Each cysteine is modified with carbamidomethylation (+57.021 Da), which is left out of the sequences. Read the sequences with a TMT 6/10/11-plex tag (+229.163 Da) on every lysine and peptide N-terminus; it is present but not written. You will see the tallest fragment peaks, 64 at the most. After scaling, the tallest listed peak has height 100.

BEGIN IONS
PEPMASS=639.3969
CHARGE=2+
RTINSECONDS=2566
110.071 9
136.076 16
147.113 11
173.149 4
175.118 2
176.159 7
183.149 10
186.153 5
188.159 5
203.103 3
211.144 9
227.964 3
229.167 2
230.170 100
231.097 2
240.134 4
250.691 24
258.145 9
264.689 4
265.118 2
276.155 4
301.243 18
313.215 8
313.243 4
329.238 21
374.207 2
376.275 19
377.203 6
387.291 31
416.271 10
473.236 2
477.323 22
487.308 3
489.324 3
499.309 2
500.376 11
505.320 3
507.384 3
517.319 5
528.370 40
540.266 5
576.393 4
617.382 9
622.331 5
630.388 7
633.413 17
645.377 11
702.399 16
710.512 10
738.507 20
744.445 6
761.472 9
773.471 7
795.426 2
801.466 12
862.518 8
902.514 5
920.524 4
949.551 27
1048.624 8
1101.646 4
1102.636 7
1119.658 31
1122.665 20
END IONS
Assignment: VSTQGVTK
ID confidence: 99%
Lower-ranked matches: none
Modified residues: only the fixed ones; Molecular formula: C50[13C]8H102N12[15N]2O17; Calculated mass: 1276.7756 Da; Precursor mass error: +2.8 ppm; Intensity explained: 50%; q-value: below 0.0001; Organism: Drosophila melanogaster; Neutral mass: 1276.779 Da
Fragment matches: 230.170 intact tag; 949.551 y7; 477.323 y2; 329.238 b1; 376.275 y1; 301.243 a1; 633.413 y4; 702.399 b5; 801.466 b6; 645.377 b4; 416.271 b2; 761.472 y5; 258.145 int(GVT); 617.382 a4; 862.518 y6; 773.471 a6; 630.388 precursor-H2O++; 744.445 y5-NH3; 517.319 b3; 902.514 b7; 240.134 int(GVT-H2O); 576.393 y3; 489.324 a3; 499.309 b3-H2O

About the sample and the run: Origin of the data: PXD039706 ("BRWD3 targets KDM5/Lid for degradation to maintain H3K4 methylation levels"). In terms of species, the sample is from Drosophila melanogaster. The sample: material: embryos; time: 18-24 h after egg laying; extract: anti-HA immunoprecipitation; mixed conditions: BRWD3-HA IP and Oregon-R control IP, 3 replicates each. Proteins were digested with trypsin. These are HCD spectra acquired on Orbitrap Fusion.